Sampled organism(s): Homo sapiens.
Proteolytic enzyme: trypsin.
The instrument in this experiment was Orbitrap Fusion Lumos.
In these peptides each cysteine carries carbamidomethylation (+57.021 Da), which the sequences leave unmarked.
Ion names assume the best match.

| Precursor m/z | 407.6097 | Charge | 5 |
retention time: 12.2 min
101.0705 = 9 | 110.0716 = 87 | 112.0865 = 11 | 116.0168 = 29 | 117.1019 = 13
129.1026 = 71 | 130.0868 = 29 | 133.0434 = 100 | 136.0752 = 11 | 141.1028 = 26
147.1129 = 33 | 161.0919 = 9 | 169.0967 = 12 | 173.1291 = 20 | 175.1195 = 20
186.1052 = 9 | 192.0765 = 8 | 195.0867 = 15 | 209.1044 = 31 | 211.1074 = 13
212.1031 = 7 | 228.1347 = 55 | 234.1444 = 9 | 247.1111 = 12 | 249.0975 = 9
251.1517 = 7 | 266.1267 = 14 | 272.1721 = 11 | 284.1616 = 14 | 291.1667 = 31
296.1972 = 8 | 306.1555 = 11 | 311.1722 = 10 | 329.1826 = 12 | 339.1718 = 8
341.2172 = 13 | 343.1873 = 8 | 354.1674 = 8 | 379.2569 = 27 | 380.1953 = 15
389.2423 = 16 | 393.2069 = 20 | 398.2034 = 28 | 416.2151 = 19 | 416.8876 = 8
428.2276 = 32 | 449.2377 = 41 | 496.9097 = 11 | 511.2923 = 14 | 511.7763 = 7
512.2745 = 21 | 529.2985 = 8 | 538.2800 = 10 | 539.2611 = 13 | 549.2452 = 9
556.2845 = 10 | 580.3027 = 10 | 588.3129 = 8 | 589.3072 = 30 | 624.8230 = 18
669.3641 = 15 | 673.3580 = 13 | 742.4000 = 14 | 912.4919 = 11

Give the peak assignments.
* 147.1129 = y1
* 234.1444 = y2
* 291.1667 = y3
* 428.2276 = y4
* 556.2845 = y5
* 669.3641 = y6
* 912.4919 = y8
* 589.3072 = y10^2
* 393.2069 = y10^3
* 624.8230 = y11^2
* 416.8876 = y11^3
* 673.3580 = y12^2
* 449.2377 = y12^3
* 228.1347 = b2
* 329.1826 = b3
* 416.2151 = b4
* 529.2985 = b5
* 129.1026 = y1-H2O
* 130.0868 = y1-NH3
* 539.2611 = y5-NH3
* 511.7763 = y9-H2O^2
* 580.3027 = y10-H2O^2
* 211.1074 = b2-NH3
* 311.1722 = b3-H2O
* 398.2034 = b4-H2O
* 511.2923 = b5-H2O
* 512.2745 = b5-NH3
* 141.1028 = int PA-CO
* 169.0967 = int PA
* 195.0867 = int HG
* 209.1044 = int AH
* 266.1267 = int HQ
* 306.1555 = int PAH
* 549.2452 = int PAHQD
* 101.0705 = imm Q
* 110.0716 = imm H
* 133.0434 = imm C(cam)

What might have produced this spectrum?
VQTSLCPAHQDKLQHGSK (very strong)